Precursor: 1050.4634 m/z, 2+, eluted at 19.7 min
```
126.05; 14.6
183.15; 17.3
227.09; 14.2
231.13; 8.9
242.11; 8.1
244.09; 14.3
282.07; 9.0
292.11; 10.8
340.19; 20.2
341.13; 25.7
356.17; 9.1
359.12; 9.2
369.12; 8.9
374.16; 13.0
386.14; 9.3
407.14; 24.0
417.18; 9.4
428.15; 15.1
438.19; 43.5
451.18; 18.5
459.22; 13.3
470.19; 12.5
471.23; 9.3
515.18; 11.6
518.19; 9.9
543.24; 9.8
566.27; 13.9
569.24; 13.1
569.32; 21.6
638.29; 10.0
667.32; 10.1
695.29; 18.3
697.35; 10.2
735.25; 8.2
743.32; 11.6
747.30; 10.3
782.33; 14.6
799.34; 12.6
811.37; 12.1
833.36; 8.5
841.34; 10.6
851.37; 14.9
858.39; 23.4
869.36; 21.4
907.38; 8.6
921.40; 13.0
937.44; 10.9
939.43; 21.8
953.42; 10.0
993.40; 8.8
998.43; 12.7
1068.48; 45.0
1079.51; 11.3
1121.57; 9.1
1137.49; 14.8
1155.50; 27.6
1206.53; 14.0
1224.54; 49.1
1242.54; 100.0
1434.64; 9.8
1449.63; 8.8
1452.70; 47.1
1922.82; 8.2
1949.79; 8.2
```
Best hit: FPEPPQDQESSPIENDSSP - very likely, 90%
Molecular formula: C89H130N22O37
Calculated mass: 2098.8967 Da
Precursor error: +7.4 ppm
Intensity explained: 37%
Bonds covered: 7 of 18
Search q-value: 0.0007
Species: Homo sapiens
Measured neutral mass: 2098.912 Da
Matched peaks: {"y8": 858.39, "b4": 471.23, "b7 +PQD": 811.37, "b8 +Q": 939.43, "b9 +E": 1068.48, "b10 +S": 1155.50, "b11 +S": 1242.54, "b13 +PI": 1452.70, "b3-H2O": 356.17, "b10-H2O": 1137.49, "b11-H2O": 1224.54, "int. PIE": 340.19, "int. PPQDQ": 566.27}

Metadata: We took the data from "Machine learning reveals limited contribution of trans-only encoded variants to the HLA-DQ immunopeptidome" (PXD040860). Sample: Homo sapiens. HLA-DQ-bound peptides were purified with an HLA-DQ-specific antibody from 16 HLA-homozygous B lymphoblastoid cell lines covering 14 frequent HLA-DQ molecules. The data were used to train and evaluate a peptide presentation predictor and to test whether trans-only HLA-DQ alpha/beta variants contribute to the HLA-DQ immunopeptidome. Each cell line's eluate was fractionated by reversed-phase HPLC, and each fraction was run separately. The sample: run type: fraction series; strain: IHW09031; material: HLA-homozygous B lymphoblastoid cells; medium: RPMI with 15% fetal bovine serum and sodium pyruvate; extract: HLA-DQ-bound peptides (SPVL3 antibody affinity eluate); fraction: RP-HPLC fraction 19. The peptides were analyzed without enzymatic digestion. Analysis was carried out on TripleTOF 5600.